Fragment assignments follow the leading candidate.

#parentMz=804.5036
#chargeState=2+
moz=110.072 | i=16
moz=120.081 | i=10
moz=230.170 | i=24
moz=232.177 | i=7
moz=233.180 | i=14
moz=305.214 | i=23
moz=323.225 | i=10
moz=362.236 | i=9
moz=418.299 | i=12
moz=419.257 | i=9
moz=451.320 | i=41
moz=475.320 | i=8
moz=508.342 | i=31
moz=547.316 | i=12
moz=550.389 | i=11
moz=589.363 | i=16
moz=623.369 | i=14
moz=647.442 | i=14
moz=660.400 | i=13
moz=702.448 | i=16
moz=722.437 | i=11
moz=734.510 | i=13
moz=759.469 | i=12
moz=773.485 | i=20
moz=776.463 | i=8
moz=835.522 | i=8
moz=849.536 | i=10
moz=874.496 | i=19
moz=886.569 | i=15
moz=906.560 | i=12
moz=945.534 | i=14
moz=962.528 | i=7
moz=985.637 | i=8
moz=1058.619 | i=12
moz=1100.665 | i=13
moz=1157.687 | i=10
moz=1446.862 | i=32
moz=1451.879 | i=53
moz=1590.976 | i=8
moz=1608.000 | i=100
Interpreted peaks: 305.21 is cleaved tag, 419.26 is b1, 451.32 is y1, 547.32 is b2, 550.39 is y2, 660.40 is b3, 734.51 is y4, 759.47 is b4, 849.54 is y5, 874.50 is b5, 945.53 is b6, 1058.62 is b7, 1157.69 is b8, 1608.00 is parent
Candidate sequences: {"(+304.21)-NQLVDALVK(+304.21)": "99%"}
Matched intensity: 43%
From protein: Transmembrane protein 143 isoform X1 (TMEM143, A0A9F5MT19)
Position in protein: 57-65

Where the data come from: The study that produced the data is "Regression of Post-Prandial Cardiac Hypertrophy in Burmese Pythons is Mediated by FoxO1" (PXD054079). Organism(s): Python bivittatus. The sample: material: heart ventricle tissue; mixed: pooled feeding timepoints (TMT multiplex). Protease used: trypsin. The mass spectrometer was Q Exactive HF-X. Peaks come from MaxQuant's processed lists, in which most multiply charged fragments are given as 1+.